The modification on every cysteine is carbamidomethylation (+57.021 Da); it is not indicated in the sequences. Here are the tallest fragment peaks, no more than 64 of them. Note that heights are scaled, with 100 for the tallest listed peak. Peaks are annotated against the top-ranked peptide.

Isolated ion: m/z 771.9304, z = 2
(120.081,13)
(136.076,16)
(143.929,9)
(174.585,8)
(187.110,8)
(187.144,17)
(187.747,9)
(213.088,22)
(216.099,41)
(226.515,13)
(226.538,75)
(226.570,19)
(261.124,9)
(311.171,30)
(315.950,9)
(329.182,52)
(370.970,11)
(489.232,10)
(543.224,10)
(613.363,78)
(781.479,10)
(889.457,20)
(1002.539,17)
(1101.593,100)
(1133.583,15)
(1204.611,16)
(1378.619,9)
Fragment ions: 613.36 = y5, 1101.59 = y9, 216.10 = b2, 329.18 = b3, 311.17 = b3-H2O, 261.12 = int. PY, 489.23 = int. PYLD, 136.08 = Imm-Y
Best match: NTLIPYLDPIVER
Probability correct: 90%
Elemental formula: C71H115N17O21; Monoisotopic mass: 1541.8453 Da; Precursor mass error: +0.6 ppm; Matched intensity: 52%; Residues whose order the peaks leave open: N1-T2, P5-D8, P9-R13
Probable co-eluting peptide: DPGAAMIIAELCQR (2+, m/z 772.88): 213.09 = b2, 543.22 = b6, 889.46 = y7, 1002.54 = y8, 1133.58 = y9, 1204.61 = y10

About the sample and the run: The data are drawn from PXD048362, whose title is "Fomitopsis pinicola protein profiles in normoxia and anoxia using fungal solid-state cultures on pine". Origin (species): Fomitopsis pinicola. Peptides were produced with trypsin as the protease. Spectra were acquired on Orbitrap Exploris 480.